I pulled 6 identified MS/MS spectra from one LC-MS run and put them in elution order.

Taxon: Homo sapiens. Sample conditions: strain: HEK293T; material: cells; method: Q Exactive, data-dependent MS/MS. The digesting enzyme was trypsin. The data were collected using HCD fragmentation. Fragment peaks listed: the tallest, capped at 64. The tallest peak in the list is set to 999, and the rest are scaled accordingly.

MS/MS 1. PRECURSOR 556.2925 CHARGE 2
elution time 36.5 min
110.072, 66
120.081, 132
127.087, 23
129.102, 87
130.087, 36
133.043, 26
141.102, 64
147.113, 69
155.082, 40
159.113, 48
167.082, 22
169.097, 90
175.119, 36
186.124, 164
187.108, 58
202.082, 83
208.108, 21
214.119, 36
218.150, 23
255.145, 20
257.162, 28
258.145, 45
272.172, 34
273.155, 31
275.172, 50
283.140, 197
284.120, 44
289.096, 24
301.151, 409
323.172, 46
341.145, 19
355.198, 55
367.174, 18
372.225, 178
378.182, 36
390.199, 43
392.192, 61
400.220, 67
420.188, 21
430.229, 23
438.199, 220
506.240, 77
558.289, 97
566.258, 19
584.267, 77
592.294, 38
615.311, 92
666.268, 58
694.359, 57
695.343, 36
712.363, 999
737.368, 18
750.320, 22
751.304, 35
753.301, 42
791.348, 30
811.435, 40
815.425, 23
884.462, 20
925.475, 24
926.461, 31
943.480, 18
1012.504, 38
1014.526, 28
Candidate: VSNVPGPADQK (0.99)
Modified residues: none
Elemental formula: C47H78N14O17
Monoisotopic mass: 1110.5669 Da
Explained peaks:
mz,ion
127.09,internal PG-CO
129.10,y1-H2O
130.09,y1-NH3
147.11,y1
155.08,internal PG
159.11,a2
169.10,b2-H2O
186.12,internal NV-CO
187.11,b2
202.08,internal SN
214.12,internal NV
257.16,y2-H2O
258.15,y2-NH3
273.16,a3
275.17,y2
283.14,b3-H2O
301.15,b3
323.17,internal PGPA
341.15,internal GPAD
372.23,a4
390.20,y3
400.22,b4
438.20,internal PGPAD
558.29,y5
566.26,internal PGPADQ
615.31,y6
694.36,y7-H2O
695.34,y7-NH3
712.36,y7
811.44,y8
925.48,y9
1012.50,y10

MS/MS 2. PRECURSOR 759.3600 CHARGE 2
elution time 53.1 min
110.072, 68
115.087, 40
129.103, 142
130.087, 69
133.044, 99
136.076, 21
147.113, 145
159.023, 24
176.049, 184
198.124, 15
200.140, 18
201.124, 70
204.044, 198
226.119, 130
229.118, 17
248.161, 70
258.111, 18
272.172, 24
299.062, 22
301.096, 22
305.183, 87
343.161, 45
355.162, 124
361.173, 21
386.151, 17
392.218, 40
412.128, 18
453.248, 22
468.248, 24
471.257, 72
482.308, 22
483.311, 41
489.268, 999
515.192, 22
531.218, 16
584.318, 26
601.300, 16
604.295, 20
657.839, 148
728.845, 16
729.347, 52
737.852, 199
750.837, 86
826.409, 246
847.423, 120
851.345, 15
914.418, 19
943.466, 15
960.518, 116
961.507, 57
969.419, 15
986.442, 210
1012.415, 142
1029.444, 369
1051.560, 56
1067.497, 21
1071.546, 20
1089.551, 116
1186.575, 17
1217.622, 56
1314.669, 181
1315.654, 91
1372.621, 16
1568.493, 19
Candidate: (carb)-C(cam)PQELSRDPSGTK (0.90)
Modified residues: carbamylation on the N-terminus and carbamidomethylation on C1
Elemental formula: C60H100N20O24S
Monoisotopic mass: 1516.6940 Da
Explained peaks:
mz,ion
129.10,y1-H2O
130.09,y1-NH3
133.04,immonium C(cam)
147.11,y1
176.05,a1
198.12,internal PQ-CO
201.12,internal LS
204.04,b1
226.12,internal PQ
248.16,y2
258.11,internal QE
301.10,b2
305.18,y3
343.16,internal PSGT
355.16,internal PQE
392.22,y4
412.13,b3-NH3
468.25,internal PQEL
471.26,y5-H2O
489.27,y5
604.30,y6
657.84,y12++
750.84,precursor-NH3++
847.42,y8
914.42,b7
960.52,y9
1012.42,b8-NH3
1029.44,b8
1071.55,y10-H2O
1089.55,y10
1217.62,y11
1314.67,y12

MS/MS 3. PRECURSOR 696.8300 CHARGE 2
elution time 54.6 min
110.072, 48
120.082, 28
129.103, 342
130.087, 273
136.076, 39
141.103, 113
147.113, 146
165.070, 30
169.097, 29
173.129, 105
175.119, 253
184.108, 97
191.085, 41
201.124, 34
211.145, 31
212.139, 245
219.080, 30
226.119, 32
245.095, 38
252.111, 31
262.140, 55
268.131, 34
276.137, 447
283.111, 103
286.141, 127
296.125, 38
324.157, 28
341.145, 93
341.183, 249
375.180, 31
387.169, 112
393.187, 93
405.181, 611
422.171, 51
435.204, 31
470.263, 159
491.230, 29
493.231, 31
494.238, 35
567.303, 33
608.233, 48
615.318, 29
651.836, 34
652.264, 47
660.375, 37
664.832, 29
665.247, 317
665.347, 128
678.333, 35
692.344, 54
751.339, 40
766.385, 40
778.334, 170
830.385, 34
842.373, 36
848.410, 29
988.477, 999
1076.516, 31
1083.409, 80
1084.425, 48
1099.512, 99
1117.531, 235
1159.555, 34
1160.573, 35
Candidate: M(ox)KEPLLGGEC(cam)DK (0.99)
Modified residues: oxidation on M1 and carbamidomethylation on C10
Elemental formula: C57H97N15O21S2
Monoisotopic mass: 1391.6425 Da
Explained peaks:
mz,ion
129.10,y1-H2O
130.09,y1-NH3
147.11,y1
211.15,internal PL
212.14,b2-CH4SO
262.14,y2
276.14,b2
341.18,b3-CH4SO
387.17,b3-H2O
405.18,b3
422.17,y3
608.23,y5
615.32,b5
664.83,precursor-CH4SO++
665.25,y6
778.33,y7
988.48,y9
1099.51,y10-H2O
1117.53,y10

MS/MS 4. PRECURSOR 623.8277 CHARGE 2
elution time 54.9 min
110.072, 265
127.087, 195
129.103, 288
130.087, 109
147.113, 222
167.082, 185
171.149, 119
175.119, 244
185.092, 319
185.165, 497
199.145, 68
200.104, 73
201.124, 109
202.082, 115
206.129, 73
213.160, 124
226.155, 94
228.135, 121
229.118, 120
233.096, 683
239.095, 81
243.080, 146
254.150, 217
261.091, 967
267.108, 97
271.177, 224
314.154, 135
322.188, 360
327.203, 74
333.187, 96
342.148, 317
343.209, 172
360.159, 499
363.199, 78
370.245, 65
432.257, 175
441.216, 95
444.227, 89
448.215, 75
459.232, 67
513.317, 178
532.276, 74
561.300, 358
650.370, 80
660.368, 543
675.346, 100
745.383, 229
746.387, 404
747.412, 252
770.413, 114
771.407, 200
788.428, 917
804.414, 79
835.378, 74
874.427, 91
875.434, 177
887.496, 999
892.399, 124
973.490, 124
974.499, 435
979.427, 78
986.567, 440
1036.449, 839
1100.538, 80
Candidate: EMVVQVEREK (0.99)
Modified residues: none
Elemental formula: C52H91N15O18S
Monoisotopic mass: 1245.6387 Da
Explained peaks:
mz,ion
129.10,y1-H2O
130.09,y1-NH3
147.11,y1
171.15,internal VV-CO
199.15,internal VV
201.12,internal VE-CO
228.14,internal VQ
229.12,internal VE
233.10,a2
243.08,b2-H2O
261.09,b2
327.20,internal VVQ
342.15,b3-H2O
360.16,b3
432.26,y3
441.22,b4-H2O
459.23,b4
561.30,y4
660.37,y5
770.41,y6-H2O
771.41,y6-NH3
788.43,y6
887.50,y7
986.57,y8
1100.54,b9

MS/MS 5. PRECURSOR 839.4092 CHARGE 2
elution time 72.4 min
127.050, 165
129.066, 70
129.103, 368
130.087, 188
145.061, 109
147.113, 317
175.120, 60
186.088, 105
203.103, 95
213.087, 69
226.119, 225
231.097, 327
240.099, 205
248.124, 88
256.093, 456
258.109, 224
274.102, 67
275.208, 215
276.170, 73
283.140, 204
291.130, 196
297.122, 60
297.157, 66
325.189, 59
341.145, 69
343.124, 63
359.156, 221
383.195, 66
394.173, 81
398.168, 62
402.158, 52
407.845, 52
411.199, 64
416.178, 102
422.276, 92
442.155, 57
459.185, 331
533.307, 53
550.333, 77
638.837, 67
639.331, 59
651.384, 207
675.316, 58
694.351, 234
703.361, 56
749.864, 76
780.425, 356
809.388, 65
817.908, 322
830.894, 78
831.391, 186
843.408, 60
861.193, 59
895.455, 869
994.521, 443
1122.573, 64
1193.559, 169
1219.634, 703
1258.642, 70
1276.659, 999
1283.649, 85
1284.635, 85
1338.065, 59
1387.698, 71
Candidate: (carb)-TEQGPQVDETQFKK (0.99)
Modified residues: carbamylation on the N-terminus
Elemental formula: C71H112N20O27
Monoisotopic mass: 1676.8006 Da
Explained peaks:
mz,ion
129.10,y1-H2O
130.09,y1-NH3
145.06,b1
147.11,y1
186.09,internal QG
203.10,internal ET-CO
213.09,internal ET-H2O
226.12,internal PQ
231.10,internal ET
240.10,internal EQ-H2O
256.09,b2-H2O
258.11,internal EQ
274.10,b2
275.21,y2
276.17,internal FK
283.14,internal QGP
325.19,internal PQV
341.15,internal ETQ-H2O
359.16,internal ETQ
402.16,b3
411.20,internal QGPQ
422.28,y3
442.16,b4-NH3
459.19,b4
533.31,y4-NH3
550.33,y4
638.84,y11++
651.38,y5
694.35,y12-NH3++
780.43,y6
830.89,precursor-NH3++
895.46,y7
994.52,y8
1122.57,y9
1219.63,y10
1258.64,y11-H2O
1276.66,y11
1387.70,y12-NH3

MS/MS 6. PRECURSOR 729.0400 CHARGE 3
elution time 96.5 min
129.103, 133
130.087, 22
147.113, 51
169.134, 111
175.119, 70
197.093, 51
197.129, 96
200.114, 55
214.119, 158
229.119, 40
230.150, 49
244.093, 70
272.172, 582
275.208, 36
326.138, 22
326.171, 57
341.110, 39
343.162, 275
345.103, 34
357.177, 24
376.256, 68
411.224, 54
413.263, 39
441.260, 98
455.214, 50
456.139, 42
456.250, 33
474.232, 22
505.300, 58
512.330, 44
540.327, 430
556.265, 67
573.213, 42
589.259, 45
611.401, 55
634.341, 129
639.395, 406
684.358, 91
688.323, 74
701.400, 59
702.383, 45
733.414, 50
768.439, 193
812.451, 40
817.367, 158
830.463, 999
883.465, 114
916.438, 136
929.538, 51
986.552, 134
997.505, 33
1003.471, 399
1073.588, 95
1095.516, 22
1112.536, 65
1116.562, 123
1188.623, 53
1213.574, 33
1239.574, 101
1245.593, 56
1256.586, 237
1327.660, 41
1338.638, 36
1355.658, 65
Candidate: (carb)-RGALVVEDNDSGVPVEETKK (0.99)
Modified residues: carbamylation on the N-terminus
Elemental formula: C91H153N27O35
Monoisotopic mass: 2184.1022 Da
Explained peaks:
mz,ion
129.10,y1-H2O
130.09,y1-NH3
147.11,y1
169.13,internal VP-CO
197.13,internal VP
200.11,b1
229.12,internal VE
230.15,internal TK
275.21,y2
326.17,internal PVE
345.10,internal DND
376.26,y3
413.26,a4
441.26,b4
455.21,internal PVEE
505.30,y4
512.33,a5
540.33,b5
556.27,internal PVEET
611.40,a6
634.34,y5
639.40,b6
684.36,internal PVEETK
733.41,y6
768.44,b7
812.45,y7-H2O
830.46,y7
883.47,b8
929.54,y8
986.55,y9
997.51,b9
1073.59,y10
1095.52,b10-NH3
1112.54,b10
1188.62,y11
1239.57,b12-NH3
1256.59,b12
1327.66,a13
1338.64,b13-NH3
1355.66,b13